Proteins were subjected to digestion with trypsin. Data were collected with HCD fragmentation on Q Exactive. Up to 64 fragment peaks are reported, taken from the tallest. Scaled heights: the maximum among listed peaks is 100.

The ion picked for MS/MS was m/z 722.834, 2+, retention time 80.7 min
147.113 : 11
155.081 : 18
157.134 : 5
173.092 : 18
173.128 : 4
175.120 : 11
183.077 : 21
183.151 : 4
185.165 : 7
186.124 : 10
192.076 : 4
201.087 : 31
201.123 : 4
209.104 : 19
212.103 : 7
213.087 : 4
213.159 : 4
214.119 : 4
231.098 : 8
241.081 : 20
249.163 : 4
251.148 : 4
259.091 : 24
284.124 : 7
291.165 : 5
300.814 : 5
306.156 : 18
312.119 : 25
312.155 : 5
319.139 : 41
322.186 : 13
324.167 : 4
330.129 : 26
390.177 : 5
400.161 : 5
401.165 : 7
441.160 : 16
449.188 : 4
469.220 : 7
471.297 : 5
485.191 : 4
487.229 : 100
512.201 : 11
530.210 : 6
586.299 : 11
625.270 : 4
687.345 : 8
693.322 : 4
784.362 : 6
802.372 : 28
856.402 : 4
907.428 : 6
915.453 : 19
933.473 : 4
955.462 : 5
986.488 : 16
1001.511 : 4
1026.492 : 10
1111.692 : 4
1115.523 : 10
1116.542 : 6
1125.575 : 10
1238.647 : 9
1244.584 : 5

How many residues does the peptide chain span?
Number of residues: 13.

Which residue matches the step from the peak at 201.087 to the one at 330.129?
Delta = 129.042; match: glutamate (E) (residue mass 129.043).

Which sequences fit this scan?
EAEEALDTVPAHY
How sure: very high, 99%
Runners-up: none in contention

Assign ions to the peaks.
{"487.229": "y4+", "319.139": "y2+", "201.087": "b2+", "802.372": "y7+", "330.129": "b3+", "312.119": "b3-H2O+", "259.091": "internal EE", "183.077": "b2-H2O+", "241.081": "internal EE-H2O", "915.453": "y8+", "209.104": "internal AH", "306.156": "internal PAH", "173.092": "a2+", "441.160": "b4-H2O+", "986.488": "y9+", "586.299": "y5+", "512.201": "b5-H2O+", "1115.523": "y10+", "231.098": "internal EE-CO", "687.345": "y6+", "401.165": "internal AEEA", "469.220": "y4-H2O+", "530.210": "b5+", "784.362": "y7-H2O+", "1244.584": "y11+", "390.177": "y3+", "201.123": "internal TV", "173.128": "internal TV-CO"}